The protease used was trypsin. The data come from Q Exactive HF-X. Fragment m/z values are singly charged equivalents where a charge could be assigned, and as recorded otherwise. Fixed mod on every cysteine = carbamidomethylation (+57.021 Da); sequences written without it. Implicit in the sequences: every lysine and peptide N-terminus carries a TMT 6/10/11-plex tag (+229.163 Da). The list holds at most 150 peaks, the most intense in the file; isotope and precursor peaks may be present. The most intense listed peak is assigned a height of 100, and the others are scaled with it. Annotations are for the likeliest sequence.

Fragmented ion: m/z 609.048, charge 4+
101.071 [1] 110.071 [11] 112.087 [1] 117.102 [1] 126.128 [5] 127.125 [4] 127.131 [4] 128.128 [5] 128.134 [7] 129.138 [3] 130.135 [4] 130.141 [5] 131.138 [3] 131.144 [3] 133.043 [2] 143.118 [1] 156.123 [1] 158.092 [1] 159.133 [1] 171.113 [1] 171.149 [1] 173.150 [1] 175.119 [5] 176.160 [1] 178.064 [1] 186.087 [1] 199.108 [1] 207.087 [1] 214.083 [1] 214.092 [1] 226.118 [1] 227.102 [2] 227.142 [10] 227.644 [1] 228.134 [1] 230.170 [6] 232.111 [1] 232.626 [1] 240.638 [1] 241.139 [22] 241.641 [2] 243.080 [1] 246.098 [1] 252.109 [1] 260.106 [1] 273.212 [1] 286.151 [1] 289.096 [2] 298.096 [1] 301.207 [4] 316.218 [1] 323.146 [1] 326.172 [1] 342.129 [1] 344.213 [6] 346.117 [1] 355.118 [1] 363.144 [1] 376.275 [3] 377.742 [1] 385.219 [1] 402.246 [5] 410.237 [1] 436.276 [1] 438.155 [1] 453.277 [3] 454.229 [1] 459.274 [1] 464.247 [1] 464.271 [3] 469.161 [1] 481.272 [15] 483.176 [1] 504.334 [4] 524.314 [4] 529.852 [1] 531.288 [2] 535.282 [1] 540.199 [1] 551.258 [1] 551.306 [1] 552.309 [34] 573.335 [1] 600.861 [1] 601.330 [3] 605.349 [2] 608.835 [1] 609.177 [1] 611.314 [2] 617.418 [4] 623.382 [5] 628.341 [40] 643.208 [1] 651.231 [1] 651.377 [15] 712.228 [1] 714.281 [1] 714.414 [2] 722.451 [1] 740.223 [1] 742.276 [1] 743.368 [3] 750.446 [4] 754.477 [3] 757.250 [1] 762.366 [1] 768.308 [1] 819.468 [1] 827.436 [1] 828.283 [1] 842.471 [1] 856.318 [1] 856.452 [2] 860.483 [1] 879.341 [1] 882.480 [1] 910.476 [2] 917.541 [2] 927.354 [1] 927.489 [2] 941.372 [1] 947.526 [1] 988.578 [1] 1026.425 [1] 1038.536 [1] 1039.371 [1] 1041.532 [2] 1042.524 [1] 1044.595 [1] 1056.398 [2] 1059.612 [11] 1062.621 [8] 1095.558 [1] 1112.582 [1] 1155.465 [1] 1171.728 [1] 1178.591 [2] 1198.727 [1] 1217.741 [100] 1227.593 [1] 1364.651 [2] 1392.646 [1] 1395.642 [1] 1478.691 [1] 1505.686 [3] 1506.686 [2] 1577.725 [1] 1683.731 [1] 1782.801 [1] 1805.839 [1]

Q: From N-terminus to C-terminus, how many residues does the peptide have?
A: It has 19 residues.

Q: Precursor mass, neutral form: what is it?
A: It is 2432.163 Da, since (m/z − 1.00728) × 4 gives that value.

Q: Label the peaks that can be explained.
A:
- 175.119: y1 +R
- 402.246: y3 +VQ
- 531.288: y4 +E
- 628.341: y5 +P
- 743.368: y6 +D
- 856.452: y7 +I
- 927.489: y8 +A
- 464.247: y8^2
- 1041.532: y9 +N
- 1178.591: y10 +H
- 1395.642: y12 +GC
- 1683.731: y14 +CQ
- 1782.801: y15 +V
- 344.213: b1 +N
- 481.272: b2 +H
- 241.139: b2^2
- 552.309: b3 +A
- 651.377: b4 +V
- 750.446: b5 +V
- 910.476: b6 +C
- 1038.536: b7 +Q
- 1095.558: b8 +G
- 1392.646: b10 +CH
- 1577.725: b12 +NA
- 1805.839: b14 +ID
- 158.092: y1-NH3
- 286.151: y2-NH3
- 385.219: y3-NH3
- 611.314: y5-NH3
- 1505.686: y13-H2O
- 232.626: b2-NH3^2
- 535.282: b3-NH3
- 316.218: a1
- 453.277: a2
- 524.314: a3
- 623.382: a4
- 722.451: a5
- 882.480: a6
- 1364.651: a10
- 143.118: int(AV-CO)
- 171.113: int(AV)
- 186.087: int(QG)
- 199.108: int(PE-CO)
- 227.102: int(PE)
- 228.134: int(VQ)
- 232.111: int(VC-CO)
- 252.109: int(HN)
- 260.106: int(VC)
- 289.096: int(CQ)
- 298.096: int(CH)
- 323.146: int(HNA)
- 326.172: int(IDP)
- 342.129: int(DPE)
- 346.117: int(CQG)
- 355.118: int(GCH)
- 454.229: int(PEVQ)
- 469.161: int(GCHN)
- 483.176: int(QGCH)
- 101.071: immonium Q
- 110.071: immonium H
- 112.087: immonium R-NH3
- 133.043: immonium C(cam)
- 230.170: tag ion
- 126.128: reporter
- 127.125: reporter
- 127.131: reporter
- 128.128: reporter
- 128.134: reporter
- 129.138: reporter
- 130.135: reporter
- 130.141: reporter
- 131.138: reporter
- 131.144: reporter
- 241.641: b2^2 M+1
- 1506.686: y13-H2O M+1

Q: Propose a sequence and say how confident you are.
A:
1) NHAVVCQGCHNAIDPEVQR, probability 99%

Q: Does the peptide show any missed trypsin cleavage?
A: Missed cleavages: none.

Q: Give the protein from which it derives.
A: Testin (TES, Q9UGI8), residues 356 to 374.

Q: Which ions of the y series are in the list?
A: y1, y3, y4, y5, y6, y7, y8, y9, y10, y12, y14 and y15.

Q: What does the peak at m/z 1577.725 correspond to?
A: Ion b12 is the peak at m/z 1577.725: the first 12 residues (NHAVVCQGCHNA), charge 1+.